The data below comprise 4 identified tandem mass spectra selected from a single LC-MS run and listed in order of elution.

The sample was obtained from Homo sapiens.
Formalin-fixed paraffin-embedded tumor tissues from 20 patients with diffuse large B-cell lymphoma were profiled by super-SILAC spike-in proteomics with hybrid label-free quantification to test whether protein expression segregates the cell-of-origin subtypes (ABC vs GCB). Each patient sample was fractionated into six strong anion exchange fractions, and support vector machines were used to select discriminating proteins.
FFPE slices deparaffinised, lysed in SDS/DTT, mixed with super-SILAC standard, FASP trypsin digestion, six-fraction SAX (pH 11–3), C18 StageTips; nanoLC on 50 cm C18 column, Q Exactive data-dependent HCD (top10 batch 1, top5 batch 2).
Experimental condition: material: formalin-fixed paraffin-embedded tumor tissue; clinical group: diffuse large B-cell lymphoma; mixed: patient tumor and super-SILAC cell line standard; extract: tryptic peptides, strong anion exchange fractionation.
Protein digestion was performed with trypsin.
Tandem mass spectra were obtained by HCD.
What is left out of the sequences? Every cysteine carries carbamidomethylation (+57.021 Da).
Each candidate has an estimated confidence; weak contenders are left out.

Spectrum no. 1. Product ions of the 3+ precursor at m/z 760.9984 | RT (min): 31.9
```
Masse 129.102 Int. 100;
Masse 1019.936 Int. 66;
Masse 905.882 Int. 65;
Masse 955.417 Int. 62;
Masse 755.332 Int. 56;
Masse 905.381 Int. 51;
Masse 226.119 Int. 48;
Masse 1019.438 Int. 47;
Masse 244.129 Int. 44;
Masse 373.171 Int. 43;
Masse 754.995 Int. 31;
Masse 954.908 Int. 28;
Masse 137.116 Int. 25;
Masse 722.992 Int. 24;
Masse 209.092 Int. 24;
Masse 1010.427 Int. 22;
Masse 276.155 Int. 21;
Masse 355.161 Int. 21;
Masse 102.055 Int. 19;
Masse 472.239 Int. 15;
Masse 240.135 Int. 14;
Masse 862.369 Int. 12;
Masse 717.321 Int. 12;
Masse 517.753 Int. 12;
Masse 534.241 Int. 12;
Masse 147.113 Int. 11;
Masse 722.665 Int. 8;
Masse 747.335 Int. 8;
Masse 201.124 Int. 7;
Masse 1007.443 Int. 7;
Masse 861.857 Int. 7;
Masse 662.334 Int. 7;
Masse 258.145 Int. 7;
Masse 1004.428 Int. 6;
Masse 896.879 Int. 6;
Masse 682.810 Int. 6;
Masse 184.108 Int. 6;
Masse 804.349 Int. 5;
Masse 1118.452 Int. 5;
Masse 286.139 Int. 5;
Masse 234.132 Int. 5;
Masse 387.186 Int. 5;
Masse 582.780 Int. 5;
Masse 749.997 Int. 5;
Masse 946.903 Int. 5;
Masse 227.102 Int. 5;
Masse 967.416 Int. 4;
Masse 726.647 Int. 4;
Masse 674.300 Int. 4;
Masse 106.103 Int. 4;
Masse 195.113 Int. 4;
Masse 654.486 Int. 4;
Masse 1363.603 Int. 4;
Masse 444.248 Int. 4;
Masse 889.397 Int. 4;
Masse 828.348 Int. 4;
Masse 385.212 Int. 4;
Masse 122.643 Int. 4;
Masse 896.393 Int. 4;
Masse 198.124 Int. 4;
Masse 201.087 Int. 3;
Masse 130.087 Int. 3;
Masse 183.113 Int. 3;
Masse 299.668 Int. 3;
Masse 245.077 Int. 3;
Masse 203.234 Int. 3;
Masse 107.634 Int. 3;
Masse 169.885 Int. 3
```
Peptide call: DKEVSDDEAEEKEDKEEEK
Confidence in the match: 99%
Interpreted peaks: 102.055 immonium E, 129.102 y(1)-H2O, 130.087 y(1)-NH3, 147.113 y(1), 201.087 EA internal, 226.119 b(2)-H2O, 227.102 b(2)-NH3, 244.129 b(2), 245.077 DE internal, 258.145 y(2)-H2O, 276.155 y(2), 355.161 b(3)-H2O, 373.171 b(3), 387.186 y(3)-H2O, 444.248 a(4), 472.239 b(4), 517.753 y(8)²⁺, 534.241 y(4), 662.334 y(5), 674.300 b(6), 754.995 p-H2O³⁺, 755.332 p-NH3³⁺, 804.349 y(13)²⁺, 861.857 y(14)²⁺, 905.381 y(15)²⁺, 905.882 y(15)²⁺+i, 954.908 y(16)²⁺, 955.417 y(16)²⁺+i, 1010.427 y(17)-H2O²⁺, 1019.438 y(17)²⁺, 1019.936 y(17)²⁺+i, 1118.452 b(10)

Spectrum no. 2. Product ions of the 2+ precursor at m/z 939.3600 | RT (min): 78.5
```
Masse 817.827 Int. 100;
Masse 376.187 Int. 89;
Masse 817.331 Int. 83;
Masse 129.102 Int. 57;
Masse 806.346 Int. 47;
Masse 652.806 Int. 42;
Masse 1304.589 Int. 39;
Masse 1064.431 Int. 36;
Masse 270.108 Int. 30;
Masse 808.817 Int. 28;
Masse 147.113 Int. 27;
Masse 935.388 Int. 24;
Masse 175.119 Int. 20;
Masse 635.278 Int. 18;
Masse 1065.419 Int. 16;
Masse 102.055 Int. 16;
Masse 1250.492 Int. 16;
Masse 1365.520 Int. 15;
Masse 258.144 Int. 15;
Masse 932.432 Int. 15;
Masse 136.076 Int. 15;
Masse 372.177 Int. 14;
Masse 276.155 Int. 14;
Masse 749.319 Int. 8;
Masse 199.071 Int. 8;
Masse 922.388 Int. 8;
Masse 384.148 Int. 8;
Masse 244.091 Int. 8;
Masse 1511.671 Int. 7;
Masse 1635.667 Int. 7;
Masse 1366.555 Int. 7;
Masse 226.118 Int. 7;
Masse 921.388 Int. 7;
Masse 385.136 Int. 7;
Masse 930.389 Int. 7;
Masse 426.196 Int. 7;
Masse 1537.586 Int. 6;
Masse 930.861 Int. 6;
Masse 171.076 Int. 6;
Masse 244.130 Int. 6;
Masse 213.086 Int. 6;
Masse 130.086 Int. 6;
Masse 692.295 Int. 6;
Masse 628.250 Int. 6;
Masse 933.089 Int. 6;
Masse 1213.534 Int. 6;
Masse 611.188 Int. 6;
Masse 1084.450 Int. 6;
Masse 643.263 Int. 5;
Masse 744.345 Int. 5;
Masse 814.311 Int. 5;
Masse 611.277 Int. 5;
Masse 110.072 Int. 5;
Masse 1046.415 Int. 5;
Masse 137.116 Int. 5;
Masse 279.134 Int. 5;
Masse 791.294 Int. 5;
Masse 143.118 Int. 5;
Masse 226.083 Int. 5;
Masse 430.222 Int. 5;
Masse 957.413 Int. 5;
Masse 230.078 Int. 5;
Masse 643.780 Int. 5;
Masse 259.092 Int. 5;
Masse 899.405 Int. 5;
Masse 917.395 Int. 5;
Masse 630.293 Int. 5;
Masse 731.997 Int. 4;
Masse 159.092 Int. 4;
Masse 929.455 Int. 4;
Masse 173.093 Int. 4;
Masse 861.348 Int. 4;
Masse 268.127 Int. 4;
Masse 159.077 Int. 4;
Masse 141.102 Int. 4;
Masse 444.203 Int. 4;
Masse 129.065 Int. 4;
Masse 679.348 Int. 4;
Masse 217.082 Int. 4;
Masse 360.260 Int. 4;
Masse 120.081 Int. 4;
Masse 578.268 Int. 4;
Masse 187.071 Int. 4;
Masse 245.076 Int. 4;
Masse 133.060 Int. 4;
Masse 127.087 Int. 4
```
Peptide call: QDPGDN(+0.98)WEEGGGGGGGMEK
Confidence in the match: 99%
Interpreted peaks: 102.055 immonium E, 129.102 y(1)-H2O, 130.086 y(1)-NH3, 147.113 y(1), 159.092 immonium W, 226.083 b(2)-H2O, 244.091 b(2), 258.144 y(2)-H2O, 270.108 DPG internal, 276.155 y(2), 385.136 DPGD internal, 578.268 y(6), 611.188 b(6)-NH3, 635.278 y(7), 692.295 y(8), 749.319 y(9), 806.346 y(10), 808.817 y(17)-H2O²⁺, 814.311 b(7), 817.827 y(17)²⁺, 917.395 y(11)-H2O, 930.861 p-NH3²⁺, 935.388 y(11), 1046.415 y(12)-H2O, 1064.431 y(12), 1250.492 y(13), 1365.520 y(14), 1537.586 y(16)

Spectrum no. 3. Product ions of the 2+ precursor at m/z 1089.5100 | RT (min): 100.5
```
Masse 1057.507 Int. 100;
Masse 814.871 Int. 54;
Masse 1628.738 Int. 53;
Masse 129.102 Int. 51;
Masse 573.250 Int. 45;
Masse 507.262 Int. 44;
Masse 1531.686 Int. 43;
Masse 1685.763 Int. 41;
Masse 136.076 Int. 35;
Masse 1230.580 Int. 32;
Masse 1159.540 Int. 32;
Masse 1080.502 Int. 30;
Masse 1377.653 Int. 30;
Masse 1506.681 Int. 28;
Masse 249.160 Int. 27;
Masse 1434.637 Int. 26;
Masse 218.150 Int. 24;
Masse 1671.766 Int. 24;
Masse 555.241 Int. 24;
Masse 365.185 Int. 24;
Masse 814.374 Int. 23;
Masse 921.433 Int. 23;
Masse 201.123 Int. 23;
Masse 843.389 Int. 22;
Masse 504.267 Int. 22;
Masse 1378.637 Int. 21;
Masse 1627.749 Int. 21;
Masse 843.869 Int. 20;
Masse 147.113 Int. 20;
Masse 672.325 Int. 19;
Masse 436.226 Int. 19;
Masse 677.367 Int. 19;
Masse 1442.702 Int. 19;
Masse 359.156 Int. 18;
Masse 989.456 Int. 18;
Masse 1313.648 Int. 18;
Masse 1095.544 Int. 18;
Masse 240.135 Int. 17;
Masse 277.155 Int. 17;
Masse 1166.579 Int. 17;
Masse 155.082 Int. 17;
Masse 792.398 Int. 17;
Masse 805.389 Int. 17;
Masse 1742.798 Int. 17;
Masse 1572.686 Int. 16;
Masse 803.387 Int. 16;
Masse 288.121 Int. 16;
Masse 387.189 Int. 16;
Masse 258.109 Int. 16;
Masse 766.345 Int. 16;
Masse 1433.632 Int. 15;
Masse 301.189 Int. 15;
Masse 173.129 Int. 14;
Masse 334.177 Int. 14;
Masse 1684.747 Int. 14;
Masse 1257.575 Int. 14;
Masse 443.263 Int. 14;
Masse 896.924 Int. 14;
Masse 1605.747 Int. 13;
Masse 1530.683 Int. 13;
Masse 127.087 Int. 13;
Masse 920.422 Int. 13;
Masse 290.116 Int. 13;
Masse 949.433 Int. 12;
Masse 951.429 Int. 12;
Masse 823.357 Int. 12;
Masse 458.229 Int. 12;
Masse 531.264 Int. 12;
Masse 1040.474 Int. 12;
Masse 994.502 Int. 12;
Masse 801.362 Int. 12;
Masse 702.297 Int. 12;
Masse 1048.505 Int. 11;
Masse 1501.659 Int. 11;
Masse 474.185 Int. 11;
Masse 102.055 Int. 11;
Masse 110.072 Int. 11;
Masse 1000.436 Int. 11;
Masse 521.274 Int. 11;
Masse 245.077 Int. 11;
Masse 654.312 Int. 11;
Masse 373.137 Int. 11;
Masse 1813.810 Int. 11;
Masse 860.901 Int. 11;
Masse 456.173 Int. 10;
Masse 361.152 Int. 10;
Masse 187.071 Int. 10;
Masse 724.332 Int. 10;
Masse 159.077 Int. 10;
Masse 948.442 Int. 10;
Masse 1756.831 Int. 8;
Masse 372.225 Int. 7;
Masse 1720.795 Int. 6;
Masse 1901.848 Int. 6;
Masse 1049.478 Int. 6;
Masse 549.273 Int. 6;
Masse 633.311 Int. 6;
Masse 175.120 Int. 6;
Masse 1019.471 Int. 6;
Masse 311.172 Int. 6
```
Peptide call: VTGEADVEFATHEDAVAAM(+15.99)AK
Confidence in the match: 85%
Alternatives: VTGEADVEFATHEDAVAAMSK 15%
Interpreted peaks, assuming the first: 102.055 immonium E, 110.072 immonium H, 129.102 y(1)-H2O, 147.113 y(1), 173.129 a(2), 201.123 b(2), 218.150 y(2), 240.135 b(3)-H2O, 258.109 GEA internal, 288.121 TGE internal, 290.116 AAM(+15.99) internal, 301.189 y(3)-CH4SO, 359.156 TGEA internal, 365.185 y(3), 372.225 y(4)-CH4SO, 373.137 GEAD internal, 387.189 b(4), 436.226 y(4), 443.263 y(5)-CH4SO, 458.229 b(5), 507.262 y(5), 555.241 b(6)-H2O, 573.250 b(6), 654.312 b(7)-H2O, 672.325 b(7), 677.367 y(7), 792.398 y(8), 801.362 b(8), 803.387 y(15)²⁺, 860.901 y(16)²⁺, 921.433 y(9), 948.442 b(9), 989.456 y(19)²⁺, 994.502 y(10)-CH4SO, 1019.471 b(10), 1040.474 y(10)-H2O, 1057.507 p-CH4SO²⁺, 1080.502 p-H2O²⁺, 1095.544 y(11)-CH4SO, 1159.540 y(11), 1166.579 y(12)-CH4SO, 1230.580 y(12), 1257.575 b(12), 1313.648 y(13)-CH4SO, 1377.653 y(13), 1442.702 y(14)-CH4SO, 1501.659 b(14), 1506.681 y(14), 1572.686 b(15), 1605.747 y(15), 1671.766 b(16), 1720.795 y(16), 1742.798 b(17), 1813.810 b(18)

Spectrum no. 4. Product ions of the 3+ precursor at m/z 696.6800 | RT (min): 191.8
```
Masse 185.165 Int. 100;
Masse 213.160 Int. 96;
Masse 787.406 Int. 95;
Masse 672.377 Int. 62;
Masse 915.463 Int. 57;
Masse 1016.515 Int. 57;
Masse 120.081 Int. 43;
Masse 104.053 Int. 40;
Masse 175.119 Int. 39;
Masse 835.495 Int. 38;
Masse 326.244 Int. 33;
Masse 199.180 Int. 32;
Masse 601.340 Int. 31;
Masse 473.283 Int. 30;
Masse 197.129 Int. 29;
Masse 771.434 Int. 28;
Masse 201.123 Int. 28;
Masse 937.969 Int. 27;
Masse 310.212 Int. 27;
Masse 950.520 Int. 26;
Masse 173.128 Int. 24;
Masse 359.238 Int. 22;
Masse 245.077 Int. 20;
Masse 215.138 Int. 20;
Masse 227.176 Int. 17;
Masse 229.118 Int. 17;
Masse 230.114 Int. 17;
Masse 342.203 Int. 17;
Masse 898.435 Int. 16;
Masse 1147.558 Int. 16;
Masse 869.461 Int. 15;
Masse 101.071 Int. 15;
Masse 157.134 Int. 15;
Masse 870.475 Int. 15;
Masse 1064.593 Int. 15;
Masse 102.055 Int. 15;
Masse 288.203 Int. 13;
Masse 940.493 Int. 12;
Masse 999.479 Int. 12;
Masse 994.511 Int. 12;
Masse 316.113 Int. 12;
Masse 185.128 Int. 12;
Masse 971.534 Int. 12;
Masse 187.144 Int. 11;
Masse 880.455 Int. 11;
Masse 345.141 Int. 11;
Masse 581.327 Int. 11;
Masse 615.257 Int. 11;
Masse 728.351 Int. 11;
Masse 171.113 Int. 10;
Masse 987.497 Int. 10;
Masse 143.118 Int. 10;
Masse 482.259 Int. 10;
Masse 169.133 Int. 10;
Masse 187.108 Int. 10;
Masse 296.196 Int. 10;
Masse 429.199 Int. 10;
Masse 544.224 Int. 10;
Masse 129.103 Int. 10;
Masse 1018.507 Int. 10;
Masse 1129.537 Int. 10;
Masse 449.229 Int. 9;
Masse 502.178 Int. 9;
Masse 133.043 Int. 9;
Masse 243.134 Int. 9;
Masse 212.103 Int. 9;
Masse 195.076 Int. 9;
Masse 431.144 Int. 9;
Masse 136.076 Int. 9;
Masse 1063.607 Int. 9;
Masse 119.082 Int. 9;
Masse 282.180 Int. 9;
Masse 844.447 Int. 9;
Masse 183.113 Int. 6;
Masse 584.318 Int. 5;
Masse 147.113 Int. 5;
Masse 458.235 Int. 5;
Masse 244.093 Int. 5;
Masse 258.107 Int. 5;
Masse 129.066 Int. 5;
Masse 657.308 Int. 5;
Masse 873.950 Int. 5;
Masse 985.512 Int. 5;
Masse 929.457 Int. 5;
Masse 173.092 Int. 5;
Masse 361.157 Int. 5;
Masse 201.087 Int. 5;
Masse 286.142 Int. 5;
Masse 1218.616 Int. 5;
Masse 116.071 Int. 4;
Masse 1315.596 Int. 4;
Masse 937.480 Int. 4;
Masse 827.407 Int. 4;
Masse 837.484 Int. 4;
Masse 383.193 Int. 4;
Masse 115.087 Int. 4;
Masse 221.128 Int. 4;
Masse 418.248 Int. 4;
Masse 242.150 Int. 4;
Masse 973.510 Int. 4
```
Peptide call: LVILDEADAMTQDAQNALR isolated at M+1
Confidence in the match: 90%
Interpreted peaks: 101.071 immonium Q, 102.055 immonium E, 104.053 immonium M, 157.134 AL-CO internal, 173.092 EA-CO internal, 175.119 y(1), 185.128 AL internal, 185.165 a(2), 199.180 IL-CO internal, 201.087 EA internal, 201.123 LD-CO internal, 212.103 TQ-H2O internal, 213.160 b(2), 227.176 IL internal, 229.118 LD internal, 230.114 TQ internal, 244.093 QD internal, 245.077 DE internal, 258.107 ADA internal, 288.203 y(2), 316.113 DEA internal, 326.244 b(3), 342.203 ILD internal, 345.141 TQD internal, 359.238 y(3), 361.157 MTQ internal, 429.199 LDEA internal, 431.144 DEAD internal, 449.229 y(8)-H2O²⁺, 458.235 y(8)²⁺, 473.283 y(4), 584.318 y(5)-NH3, 601.340 y(5), 672.377 y(6), 787.406 y(7), 869.461 b(8), 898.435 y(8)-NH3, 915.463 y(8), 940.493 b(9), 999.479 y(9)-NH3, 1016.515 y(9), 1129.537 y(10)-H2O, 1147.558 y(10), 1315.596 y(12)-H2O